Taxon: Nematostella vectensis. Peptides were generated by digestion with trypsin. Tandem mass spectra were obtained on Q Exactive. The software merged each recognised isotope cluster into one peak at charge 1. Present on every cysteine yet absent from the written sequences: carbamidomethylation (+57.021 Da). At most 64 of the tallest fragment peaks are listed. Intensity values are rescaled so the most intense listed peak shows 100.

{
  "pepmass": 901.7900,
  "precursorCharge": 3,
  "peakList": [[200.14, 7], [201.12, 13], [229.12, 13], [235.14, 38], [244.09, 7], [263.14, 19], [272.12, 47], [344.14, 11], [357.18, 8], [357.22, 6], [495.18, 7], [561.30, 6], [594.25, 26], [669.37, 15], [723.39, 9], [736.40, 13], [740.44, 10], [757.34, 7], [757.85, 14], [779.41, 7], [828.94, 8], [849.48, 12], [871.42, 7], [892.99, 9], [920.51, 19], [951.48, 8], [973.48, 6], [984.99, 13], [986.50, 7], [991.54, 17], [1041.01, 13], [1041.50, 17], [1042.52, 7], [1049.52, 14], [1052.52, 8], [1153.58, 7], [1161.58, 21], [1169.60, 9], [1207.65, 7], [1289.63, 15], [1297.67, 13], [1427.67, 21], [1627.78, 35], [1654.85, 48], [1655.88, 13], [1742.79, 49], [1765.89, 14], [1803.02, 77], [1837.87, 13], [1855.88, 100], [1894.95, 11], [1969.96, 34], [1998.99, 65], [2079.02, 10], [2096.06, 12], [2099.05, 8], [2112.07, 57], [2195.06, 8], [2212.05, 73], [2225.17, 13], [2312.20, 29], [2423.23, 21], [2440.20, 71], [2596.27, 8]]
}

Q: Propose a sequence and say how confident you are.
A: YVESLLSQEPLFQKEQDFFLSR
How sure: 99%

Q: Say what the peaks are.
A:
| m/z | ion |
|---|---|
| 235.14 | a_2 |
| 263.14 | b_2 |
| 669.37 | y_5 |
| 779.41 | y_12^2 |
| 951.48 | b_16-H2O^2 |
| 1041.50 | y_8 |
| 1049.52 | b_9 |
| 1169.60 | y_9 |
| 1297.67 | y_10 |
| 1654.85 | y_13 |
| 1765.89 | y_14-H2O |
| 1894.95 | y_15-NH3 |
| 1998.99 | y_16 |
| 2112.07 | y_17 |
| 2225.17 | y_18 |
| 2312.20 | y_19 |
| 2423.23 | y_20-H2O |

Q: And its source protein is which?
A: Acyl-coenzyme A oxidase (NEMVEDRAFT_v1g170851, A7SI32), residues 35 to 56.

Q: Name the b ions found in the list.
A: b2 and b9.

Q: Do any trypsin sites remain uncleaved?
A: Missed cleavages: 1; C-terminal to K14.

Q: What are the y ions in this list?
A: y5, y8, y9, y10, y12, y13, y16, y17, y18 and y19.